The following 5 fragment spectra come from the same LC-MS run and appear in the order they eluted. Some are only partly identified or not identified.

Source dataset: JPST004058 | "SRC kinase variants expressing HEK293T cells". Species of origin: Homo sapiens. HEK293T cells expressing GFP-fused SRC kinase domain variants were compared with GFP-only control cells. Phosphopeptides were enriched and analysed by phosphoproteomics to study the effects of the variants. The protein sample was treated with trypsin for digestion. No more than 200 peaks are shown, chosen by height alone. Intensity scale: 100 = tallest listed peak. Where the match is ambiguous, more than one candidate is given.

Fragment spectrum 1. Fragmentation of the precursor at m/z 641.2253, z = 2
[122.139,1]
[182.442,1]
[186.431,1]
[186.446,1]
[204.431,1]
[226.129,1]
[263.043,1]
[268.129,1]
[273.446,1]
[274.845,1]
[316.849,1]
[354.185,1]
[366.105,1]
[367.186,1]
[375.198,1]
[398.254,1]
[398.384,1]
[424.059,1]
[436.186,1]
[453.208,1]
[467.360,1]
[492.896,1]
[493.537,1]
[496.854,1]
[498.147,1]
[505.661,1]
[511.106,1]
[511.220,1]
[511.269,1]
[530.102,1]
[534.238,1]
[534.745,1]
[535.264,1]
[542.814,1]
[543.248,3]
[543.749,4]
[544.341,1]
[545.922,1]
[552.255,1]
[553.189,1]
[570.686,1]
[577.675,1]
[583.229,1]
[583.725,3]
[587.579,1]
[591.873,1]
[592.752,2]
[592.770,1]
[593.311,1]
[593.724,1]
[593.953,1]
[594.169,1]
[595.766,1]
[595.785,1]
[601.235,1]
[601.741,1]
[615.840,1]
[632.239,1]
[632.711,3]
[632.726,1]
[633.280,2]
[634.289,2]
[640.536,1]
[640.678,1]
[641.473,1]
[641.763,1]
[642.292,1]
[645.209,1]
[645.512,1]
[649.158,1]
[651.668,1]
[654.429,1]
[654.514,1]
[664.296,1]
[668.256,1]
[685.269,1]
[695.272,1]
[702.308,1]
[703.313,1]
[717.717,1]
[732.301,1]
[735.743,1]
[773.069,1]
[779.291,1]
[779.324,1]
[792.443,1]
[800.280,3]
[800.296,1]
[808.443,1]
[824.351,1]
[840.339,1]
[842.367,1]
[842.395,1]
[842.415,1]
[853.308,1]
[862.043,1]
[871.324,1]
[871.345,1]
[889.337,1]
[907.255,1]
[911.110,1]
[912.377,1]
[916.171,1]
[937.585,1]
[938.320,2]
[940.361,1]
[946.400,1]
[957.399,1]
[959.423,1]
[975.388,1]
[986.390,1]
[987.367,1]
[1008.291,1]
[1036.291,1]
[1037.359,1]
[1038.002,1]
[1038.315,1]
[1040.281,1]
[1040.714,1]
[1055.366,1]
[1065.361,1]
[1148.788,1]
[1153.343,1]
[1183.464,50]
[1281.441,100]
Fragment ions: 375.198 y3, 633.280 y5, 800.280 y6, 871.324 y7, 1038.315 y8, 1153.343 y9, 649.158 b5, 907.255 b7, 1036.291 b8, 702.308 y6-H3PO4, 853.308 y7-H2O, 1055.366 y9-H3PO4, 938.320 b8-H3PO4, 1008.291 a8, 632.711 parent-NH3²⁺, 1281.441 parent, 634.289 y5 M+1, 703.313 y6-H3PO4 M+1
Hits: {"KDS[+79.9663]AS[+79.9663]EEEAR": "fairly confident, 90%"}

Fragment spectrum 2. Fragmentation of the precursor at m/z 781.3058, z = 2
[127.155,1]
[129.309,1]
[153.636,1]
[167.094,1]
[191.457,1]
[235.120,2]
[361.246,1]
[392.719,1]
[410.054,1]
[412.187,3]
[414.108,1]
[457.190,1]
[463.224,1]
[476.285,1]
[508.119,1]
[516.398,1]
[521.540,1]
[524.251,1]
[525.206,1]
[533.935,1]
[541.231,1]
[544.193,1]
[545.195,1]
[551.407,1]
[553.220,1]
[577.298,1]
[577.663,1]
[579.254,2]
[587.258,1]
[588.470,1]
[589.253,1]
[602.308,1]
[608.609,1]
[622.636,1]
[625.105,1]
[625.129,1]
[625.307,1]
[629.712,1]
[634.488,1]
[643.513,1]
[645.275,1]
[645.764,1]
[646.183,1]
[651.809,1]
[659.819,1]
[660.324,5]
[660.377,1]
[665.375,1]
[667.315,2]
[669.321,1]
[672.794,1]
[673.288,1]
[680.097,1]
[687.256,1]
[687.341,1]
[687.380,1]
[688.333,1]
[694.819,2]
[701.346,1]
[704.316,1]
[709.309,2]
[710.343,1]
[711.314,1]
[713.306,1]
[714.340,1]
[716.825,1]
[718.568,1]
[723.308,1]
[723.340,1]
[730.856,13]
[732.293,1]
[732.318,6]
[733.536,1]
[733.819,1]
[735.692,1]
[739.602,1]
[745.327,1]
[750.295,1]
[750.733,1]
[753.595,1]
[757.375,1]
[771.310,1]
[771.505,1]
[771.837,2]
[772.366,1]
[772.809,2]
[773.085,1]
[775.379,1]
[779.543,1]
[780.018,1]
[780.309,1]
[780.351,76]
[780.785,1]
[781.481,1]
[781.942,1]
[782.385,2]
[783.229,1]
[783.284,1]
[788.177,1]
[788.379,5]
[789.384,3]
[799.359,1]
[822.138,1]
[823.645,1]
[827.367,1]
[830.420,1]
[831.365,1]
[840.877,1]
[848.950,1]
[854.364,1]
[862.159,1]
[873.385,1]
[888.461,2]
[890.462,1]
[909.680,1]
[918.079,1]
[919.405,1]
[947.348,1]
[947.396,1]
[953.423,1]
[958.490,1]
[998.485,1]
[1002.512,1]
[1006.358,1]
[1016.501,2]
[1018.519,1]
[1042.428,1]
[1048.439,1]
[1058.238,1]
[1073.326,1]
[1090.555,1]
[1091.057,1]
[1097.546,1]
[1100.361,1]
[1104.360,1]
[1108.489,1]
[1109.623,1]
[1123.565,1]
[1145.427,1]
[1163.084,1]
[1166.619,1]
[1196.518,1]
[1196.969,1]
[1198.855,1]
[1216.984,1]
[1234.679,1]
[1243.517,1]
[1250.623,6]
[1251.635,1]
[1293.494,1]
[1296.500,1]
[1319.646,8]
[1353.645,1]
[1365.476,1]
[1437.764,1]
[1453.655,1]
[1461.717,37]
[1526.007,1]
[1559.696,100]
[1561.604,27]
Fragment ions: 361.246 y3, 723.340 y6, 1293.494 y12, 1108.489 y11-H2O, 732.318 parent-H3PO4²⁺, 1561.604 parent
Hits: {"MHS[+79.9663]TGTGSSC[+57.0215]DLTK": "doubtful, 15%", "MHSTGTGSS[+79.9663]C[+57.0215]DLTK": "doubtful, 15%", "MHSTGTGS[+79.9663]SC[+57.0215]DLTK": "doubtful, 15%", "MHSTGT[+79.9663]GSSC[+57.0215]DLTK": "doubtful, 5%"}

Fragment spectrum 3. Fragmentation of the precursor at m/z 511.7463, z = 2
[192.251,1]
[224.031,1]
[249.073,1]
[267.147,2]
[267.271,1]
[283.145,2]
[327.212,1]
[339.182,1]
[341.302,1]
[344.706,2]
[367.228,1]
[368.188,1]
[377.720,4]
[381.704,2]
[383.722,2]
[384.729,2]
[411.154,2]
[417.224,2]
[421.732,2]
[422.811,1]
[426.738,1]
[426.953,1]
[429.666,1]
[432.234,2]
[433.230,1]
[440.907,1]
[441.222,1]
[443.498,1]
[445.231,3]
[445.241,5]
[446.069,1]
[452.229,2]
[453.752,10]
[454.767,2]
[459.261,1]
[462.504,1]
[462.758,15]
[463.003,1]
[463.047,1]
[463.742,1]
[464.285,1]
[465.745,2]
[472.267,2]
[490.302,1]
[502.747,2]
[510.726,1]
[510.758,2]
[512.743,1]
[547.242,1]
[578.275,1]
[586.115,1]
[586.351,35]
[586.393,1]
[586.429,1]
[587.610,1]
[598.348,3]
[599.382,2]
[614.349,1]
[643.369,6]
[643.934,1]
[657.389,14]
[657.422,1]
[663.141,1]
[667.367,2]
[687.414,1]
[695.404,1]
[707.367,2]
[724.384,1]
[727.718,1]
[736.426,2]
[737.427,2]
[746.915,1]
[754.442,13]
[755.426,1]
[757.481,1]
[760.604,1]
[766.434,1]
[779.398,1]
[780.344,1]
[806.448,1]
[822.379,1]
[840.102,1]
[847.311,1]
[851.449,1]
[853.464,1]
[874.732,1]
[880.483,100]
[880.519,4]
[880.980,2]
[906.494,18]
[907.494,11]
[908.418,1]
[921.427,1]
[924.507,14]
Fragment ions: 586.351 y4, 657.389 y5, 754.442 y6, 377.720 y6²⁺, 921.427 y7, 472.267 y3-NH3, 462.758 parent-H3PO4²⁺, 502.747 parent-H2O²⁺, 452.229 internal-PAPW
Hits: {"TS[+79.9663]PAPWKR": "leaning, 70%", "T[+79.9663]SPAPWKR": "doubtful, 20%"}

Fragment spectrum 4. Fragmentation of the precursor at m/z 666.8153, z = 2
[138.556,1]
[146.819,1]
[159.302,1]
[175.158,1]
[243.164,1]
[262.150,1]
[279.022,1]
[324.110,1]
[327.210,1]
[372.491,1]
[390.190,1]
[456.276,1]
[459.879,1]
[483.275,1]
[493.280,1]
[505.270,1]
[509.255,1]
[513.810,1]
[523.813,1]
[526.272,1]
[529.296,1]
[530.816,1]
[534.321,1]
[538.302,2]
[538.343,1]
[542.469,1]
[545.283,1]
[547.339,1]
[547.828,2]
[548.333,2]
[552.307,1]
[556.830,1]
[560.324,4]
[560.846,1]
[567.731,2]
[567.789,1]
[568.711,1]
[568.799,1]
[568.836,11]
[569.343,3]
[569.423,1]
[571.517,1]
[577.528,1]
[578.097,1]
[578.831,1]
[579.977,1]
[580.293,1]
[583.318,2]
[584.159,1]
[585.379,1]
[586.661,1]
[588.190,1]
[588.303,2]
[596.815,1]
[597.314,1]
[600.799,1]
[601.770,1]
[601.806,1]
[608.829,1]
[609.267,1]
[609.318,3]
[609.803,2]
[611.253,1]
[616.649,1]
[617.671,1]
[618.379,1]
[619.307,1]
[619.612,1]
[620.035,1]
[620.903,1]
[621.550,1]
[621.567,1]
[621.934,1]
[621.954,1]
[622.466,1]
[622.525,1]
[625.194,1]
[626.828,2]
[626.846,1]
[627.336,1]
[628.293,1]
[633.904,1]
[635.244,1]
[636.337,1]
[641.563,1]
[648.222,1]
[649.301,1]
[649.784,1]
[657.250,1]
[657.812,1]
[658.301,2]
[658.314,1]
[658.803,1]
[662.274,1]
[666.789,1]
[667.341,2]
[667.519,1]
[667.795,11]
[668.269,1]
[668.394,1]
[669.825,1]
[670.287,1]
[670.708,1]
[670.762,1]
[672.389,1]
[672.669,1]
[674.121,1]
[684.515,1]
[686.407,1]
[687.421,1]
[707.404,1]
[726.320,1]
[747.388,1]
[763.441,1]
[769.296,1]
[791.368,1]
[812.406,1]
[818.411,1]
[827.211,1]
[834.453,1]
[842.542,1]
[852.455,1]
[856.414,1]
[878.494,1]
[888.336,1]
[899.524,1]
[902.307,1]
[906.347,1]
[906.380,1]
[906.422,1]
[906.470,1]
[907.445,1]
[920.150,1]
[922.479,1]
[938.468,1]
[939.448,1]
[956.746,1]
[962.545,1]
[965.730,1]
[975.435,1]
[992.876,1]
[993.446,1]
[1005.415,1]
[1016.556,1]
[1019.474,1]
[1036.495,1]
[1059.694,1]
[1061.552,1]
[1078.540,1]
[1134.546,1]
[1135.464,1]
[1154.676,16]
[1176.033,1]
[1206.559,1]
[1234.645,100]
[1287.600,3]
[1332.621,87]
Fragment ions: 262.150 y2, 585.379 y5, 922.479 y7, 505.270 y8²⁺, 583.318 y9²⁺, 324.110 b2, 456.276 y8-H3PO4²⁺, 534.321 y9-H3PO4²⁺, 657.812 parent-H2O²⁺, 658.301 parent-NH3²⁺, 1332.621 parent, 658.314 parent-H2O²⁺ M+1, 658.803 parent-NH3²⁺ M+1
Hits: {"S[+79.9663]RSRT[+79.9663]PLISR": "tentative, 50%", "S[+79.9663]RS[+79.9663]RTPLISR": "doubtful, 25%", "S[+79.9663]RSRTPLIS[+79.9663]R": "doubtful, 10%"}

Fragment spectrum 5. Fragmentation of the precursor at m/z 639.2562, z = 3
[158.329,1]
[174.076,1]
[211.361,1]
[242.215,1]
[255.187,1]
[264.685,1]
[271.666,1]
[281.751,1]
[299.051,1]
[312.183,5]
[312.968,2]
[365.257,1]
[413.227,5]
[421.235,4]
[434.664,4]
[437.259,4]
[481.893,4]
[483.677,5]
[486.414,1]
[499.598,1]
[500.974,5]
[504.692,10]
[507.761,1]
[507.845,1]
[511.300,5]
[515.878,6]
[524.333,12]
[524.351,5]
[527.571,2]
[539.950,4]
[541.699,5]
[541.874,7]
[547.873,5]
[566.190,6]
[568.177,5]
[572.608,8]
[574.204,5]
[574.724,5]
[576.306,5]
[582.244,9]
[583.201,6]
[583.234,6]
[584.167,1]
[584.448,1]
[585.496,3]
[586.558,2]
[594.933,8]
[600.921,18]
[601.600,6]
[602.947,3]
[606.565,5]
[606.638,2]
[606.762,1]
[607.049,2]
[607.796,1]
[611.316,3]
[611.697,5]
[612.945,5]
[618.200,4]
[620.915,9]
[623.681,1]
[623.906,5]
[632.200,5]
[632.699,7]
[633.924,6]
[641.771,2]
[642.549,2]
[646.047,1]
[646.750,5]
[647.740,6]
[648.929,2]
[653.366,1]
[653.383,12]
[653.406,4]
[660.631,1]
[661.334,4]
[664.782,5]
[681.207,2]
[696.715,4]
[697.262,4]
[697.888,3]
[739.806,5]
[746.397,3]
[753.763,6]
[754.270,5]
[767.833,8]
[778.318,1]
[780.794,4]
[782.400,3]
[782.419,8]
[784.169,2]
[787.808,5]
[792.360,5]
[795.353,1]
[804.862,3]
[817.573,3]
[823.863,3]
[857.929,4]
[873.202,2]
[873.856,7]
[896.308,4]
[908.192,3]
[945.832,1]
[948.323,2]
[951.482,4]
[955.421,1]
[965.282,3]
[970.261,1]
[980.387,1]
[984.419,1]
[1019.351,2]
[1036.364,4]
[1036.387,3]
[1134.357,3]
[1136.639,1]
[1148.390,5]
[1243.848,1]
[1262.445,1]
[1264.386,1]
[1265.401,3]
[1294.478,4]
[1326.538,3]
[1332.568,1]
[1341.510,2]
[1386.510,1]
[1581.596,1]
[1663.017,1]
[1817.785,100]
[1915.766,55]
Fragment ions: 312.183 y2, 524.333 y4, 653.366 y5, 782.419 y6, 780.794 y11²⁺, 896.308 b7, 1134.357 b9, 632.200 b10²⁺, 696.715 b11²⁺, 823.863 y13-H3PO4²⁺, 1036.364 b9-H3PO4, 583.201 b10-H3PO4²⁺, 623.681 b10-NH3²⁺, 1294.478 b11-H3PO4, 647.740 b11-H3PO4²⁺, 1915.766 parent, 632.699 b10²⁺ M+1
Hits: {"GNLAHC[+57.0215]Y[+79.9663]S[+79.9663]AEELVHR": "fairly confident, 90%"}